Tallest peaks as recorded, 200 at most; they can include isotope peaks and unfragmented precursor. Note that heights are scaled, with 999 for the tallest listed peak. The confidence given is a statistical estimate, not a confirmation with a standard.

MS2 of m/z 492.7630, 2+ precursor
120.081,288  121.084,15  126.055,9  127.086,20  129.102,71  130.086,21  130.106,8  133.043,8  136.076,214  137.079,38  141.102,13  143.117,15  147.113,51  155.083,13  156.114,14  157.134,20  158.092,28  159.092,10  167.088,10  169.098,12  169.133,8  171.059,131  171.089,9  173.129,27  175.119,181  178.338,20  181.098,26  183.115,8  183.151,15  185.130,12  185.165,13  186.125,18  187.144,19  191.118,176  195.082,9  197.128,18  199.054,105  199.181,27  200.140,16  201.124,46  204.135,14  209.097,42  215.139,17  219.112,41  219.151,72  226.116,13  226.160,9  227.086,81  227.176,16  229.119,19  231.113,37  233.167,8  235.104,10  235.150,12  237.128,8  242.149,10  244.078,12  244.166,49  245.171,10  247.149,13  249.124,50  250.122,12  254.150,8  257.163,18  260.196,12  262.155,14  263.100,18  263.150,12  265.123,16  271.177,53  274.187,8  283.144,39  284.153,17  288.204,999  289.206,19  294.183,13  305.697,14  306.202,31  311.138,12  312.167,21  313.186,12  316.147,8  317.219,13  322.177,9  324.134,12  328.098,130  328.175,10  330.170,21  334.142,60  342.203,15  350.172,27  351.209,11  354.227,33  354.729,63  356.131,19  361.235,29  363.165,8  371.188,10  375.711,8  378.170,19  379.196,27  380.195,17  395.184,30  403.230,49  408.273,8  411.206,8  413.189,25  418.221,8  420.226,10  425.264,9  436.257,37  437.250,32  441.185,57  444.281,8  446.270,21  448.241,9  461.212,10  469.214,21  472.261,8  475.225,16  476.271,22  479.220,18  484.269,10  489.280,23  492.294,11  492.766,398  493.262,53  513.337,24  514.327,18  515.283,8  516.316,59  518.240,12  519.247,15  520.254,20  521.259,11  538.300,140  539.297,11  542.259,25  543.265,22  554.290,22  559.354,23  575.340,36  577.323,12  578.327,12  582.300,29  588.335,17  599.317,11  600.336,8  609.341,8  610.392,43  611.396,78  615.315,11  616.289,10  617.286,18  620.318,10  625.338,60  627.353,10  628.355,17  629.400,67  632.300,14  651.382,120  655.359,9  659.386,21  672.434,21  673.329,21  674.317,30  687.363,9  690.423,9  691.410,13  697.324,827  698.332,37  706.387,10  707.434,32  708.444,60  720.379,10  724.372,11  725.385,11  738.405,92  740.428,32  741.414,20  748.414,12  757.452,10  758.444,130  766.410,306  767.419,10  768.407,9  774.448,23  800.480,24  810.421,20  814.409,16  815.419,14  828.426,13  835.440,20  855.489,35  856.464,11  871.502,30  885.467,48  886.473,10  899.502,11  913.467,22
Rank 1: unidentified
Observed mass: 983.511 Da

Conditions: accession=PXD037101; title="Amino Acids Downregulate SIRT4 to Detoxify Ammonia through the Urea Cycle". Sample: Mus musculus. Sample conditions: material: liver; extract: carbamyl-lysine peptide immunoenrichment. Proteins were proteolysed with trypsin. How were the spectra acquired? On Orbitrap Fusion Lumos, using HCD.